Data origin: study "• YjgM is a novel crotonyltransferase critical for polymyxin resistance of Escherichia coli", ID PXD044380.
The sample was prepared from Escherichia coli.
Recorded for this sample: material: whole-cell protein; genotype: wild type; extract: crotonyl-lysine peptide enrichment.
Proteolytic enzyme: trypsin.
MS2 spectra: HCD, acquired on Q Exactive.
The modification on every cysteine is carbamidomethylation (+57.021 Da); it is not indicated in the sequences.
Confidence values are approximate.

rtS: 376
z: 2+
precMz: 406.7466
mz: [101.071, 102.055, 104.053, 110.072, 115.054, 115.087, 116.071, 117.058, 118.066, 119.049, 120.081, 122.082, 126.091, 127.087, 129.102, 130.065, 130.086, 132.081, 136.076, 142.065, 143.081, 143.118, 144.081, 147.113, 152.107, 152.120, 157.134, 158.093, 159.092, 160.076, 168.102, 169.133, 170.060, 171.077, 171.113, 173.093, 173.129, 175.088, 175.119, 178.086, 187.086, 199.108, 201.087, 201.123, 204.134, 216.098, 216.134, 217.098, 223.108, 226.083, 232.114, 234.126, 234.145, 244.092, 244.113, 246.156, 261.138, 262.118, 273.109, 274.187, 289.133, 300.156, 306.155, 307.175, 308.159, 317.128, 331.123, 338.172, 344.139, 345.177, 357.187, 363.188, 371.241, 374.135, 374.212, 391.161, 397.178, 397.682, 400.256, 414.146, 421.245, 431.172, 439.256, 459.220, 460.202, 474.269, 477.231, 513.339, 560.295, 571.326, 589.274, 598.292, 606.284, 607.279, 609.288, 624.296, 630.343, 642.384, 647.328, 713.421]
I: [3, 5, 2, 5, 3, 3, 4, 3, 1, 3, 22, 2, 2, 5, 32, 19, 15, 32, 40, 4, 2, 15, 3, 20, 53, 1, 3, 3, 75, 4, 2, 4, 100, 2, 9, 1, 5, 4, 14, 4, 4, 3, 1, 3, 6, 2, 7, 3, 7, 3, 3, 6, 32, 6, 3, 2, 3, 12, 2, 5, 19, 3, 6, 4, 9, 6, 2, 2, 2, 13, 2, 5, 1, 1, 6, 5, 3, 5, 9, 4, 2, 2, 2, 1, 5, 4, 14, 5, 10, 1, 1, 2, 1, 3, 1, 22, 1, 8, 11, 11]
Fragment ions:
102.055: imm. E
129.102: y1-H2O
130.086: y1-NH3
143.118: a2
147.113: y1
171.113: b2
204.134: y2
300.156: b3
400.256: y3
513.339: y4
642.384: y5
713.421: y6
Peptide matches:
1. VAELK[Crotonyl]GK (prob. 40%)
2. something unlisted (prob. 60%)
Precursor neutral mass: 811.479 Da